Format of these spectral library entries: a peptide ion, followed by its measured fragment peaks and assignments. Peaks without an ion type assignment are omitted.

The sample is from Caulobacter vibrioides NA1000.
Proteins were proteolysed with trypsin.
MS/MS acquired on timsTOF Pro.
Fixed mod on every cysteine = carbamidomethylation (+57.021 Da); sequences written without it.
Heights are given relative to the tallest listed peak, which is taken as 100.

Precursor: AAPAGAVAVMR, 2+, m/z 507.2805
871.4789/100.0 y9
774.4271/38.8 y8
703.3897/88.5 y7
646.3634/20.2 y6
575.3368/28.2 y5
476.2661/14.5 y4
306.1595/3.7 y2
226.1178/5.8 internal PAG
Confidence: near certain, 99%